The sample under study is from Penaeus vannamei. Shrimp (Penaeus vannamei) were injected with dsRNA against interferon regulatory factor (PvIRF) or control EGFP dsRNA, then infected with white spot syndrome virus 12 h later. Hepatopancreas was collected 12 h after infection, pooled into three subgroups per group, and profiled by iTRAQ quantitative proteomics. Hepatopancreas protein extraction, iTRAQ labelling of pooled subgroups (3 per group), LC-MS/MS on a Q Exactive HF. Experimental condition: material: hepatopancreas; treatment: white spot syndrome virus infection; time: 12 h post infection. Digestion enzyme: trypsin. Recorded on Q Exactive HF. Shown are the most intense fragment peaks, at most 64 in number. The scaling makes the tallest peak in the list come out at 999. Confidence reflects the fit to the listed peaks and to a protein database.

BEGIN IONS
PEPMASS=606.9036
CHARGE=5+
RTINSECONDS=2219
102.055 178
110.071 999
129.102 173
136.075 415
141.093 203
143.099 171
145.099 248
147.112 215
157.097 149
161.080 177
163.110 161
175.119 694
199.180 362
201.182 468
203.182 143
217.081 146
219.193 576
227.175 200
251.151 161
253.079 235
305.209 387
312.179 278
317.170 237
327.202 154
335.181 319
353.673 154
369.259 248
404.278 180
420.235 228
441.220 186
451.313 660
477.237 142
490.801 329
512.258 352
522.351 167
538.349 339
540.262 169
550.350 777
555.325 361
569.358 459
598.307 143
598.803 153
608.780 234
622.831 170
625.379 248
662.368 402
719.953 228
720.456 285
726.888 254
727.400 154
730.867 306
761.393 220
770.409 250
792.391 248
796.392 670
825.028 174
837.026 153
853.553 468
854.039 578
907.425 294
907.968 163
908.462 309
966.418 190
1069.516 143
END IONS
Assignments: 175.12 y1 +R; 312.18 y2 +H; 441.22 y3 +E; 512.26 y4 +A; 353.67 y6²⁺ +GH; 966.42 y8 +ME; 540.26 y9²⁺ +L; 608.78 y10²⁺ +H; 369.26 b1²⁺ +(itraq8)-K(itraq8); 490.80 b3²⁺ +QD; 555.33 b4²⁺ +E; 662.37 b6²⁺ +VD; 726.89 b7²⁺ +E; 770.41 b8²⁺ +S; 907.97 b10²⁺ +FQ; 761.39 b8-H2O²⁺; 102.06 imm E; 110.07 imm H; 908.46 b10²⁺+i
Matches:
1. (itraq8)-K(itraq8)QDEVDESFQHLMEGHAEHR, 99%
Error: -1.9 ppm
Intensity explained: 32%
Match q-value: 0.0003